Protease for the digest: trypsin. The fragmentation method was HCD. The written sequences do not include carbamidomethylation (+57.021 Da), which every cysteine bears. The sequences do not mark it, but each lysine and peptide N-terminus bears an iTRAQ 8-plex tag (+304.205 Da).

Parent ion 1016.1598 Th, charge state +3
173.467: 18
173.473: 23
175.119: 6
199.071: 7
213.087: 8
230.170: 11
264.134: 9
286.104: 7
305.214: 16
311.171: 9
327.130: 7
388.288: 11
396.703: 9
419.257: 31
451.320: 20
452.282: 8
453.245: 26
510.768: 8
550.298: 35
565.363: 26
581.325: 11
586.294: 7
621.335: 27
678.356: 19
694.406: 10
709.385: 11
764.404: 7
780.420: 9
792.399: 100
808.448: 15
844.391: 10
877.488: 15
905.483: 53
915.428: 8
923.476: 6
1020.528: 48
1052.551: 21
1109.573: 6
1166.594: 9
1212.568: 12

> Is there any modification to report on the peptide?
No, none to report.

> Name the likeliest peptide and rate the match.
NMAGNLFGGAGAQSTDETPDNENK
Reliability: near certain, 99%

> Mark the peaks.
[(451.32, "y1"), (565.36, "y2"), (694.41, "y3"), (808.45, "y4"), (923.48, "y5"), (1020.53, "y6"), (510.77, "y6 2+"), (419.26, "b1"), (550.30, "b2"), (621.34, "b3"), (678.36, "b4"), (792.40, "b5"), (905.48, "b6"), (1052.55, "b7"), (1109.57, "b8"), (1166.59, "b9"), (764.40, "a5"), (877.49, "a6"), (213.09, "int(PD)"), (327.13, "int(PDN)"), (305.21, "cleaved tag")]